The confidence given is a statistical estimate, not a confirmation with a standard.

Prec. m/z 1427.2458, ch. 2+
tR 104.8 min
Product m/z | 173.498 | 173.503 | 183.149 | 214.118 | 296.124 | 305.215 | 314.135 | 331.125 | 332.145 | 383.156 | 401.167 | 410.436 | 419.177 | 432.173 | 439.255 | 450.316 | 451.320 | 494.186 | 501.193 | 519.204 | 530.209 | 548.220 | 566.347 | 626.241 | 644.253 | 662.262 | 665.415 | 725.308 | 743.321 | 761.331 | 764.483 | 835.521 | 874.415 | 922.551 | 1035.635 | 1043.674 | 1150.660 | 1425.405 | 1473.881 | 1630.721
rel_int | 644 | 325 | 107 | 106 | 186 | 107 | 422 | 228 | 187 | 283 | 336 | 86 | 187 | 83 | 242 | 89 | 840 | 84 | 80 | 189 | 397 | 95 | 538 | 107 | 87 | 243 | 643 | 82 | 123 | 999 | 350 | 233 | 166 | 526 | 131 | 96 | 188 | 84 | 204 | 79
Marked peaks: y1 = 451.320, y2 = 566.347, y3 = 665.415, y4 = 764.483, y5 = 835.521, y6 = 922.551, y7 = 1035.635, y8 = 1150.660, y11 = 1473.881, b3 = 332.145, b4 = 419.177, b5 = 548.220, b6 = 662.262, b7 = 761.331, b8 = 874.415, b3-H2O = 314.135, b4-H2O = 401.167, b5-H2O = 530.209, b6-H2O = 644.253, b7-H2O = 743.321, int. NV = 214.118, int. SEN = 331.125, int. TSEN = 432.173, int. PLLD = 439.255, tag ion = 305.215
Proposed sequence: (ac)-TSTSENVLFGMGNPLLDISAVVDK(tmtpro), near certain
Modified residues: acetylation on the N-terminus and a TMTpro tag on K24
Elemental formula: C119[13C]7H206N28[15N]2O42S
Theoretical neutral mass: 2852.4802 Da
Explained intensity: 75%
Backbone bonds with an ion: 15 of 23
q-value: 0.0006
Protein match: Adenosine kinase (Adk, A0A0G2K6X9)
Measured neutral mass: 2852.477 Da

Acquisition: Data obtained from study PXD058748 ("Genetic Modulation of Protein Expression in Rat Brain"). Sample origin: Rattus norvegicus. Experimental condition: material: whole brain. Digestion protease: trypsin. Which instrument and fragmentation? Orbitrap Fusion and HCD.